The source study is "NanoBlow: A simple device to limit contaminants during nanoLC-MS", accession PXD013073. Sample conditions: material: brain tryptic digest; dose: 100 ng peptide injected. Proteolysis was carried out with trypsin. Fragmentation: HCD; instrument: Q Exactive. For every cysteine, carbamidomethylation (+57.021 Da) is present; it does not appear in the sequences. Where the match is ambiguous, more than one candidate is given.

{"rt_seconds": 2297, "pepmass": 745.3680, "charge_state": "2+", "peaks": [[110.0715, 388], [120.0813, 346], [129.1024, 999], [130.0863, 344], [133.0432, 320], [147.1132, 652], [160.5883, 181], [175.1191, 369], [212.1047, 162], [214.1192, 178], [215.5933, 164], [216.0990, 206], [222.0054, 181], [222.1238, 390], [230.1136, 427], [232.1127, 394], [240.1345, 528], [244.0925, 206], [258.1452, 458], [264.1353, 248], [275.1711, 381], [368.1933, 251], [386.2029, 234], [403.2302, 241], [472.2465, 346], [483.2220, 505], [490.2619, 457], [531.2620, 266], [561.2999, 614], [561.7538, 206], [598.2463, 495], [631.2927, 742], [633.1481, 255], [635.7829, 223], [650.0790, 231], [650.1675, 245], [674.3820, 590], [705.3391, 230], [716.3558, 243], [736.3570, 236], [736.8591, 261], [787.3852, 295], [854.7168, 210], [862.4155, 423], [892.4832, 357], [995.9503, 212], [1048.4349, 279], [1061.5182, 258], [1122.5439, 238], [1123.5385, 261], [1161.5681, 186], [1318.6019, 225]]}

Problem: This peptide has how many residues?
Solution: Peptide length = 13 residues.

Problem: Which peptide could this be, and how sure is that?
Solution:
* [Gln->pyro-Glu]-QKQDDFALASQQK (0.99)

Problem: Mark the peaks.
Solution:
  147.1132 y1
  275.1711 y2
  403.2302 y3
  490.2619 y4
  561.2999 y5
  674.3820 y6
  892.4832 y8
  1122.5439 y10
  240.1345 b2
  368.1933 b3
  483.2220 b4
  598.2463 b5
  129.1024 y1-H2O
  130.0863 y1-NH3
  258.1452 y2-NH3
  386.2029 y3-NH3
  222.1238 b2-H2O
  736.3570 p-H2O²⁺
  736.8591 p-NH3²⁺
  216.0990 int(SQ)
  244.0925 int(QD)
  120.0813 immonium F
  1123.5385 y10 iso1

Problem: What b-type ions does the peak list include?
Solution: b2, b3, b4 and b5.

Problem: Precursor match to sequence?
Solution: The mass error is +0.4 ppm, as the calculated m/z is 745.3677.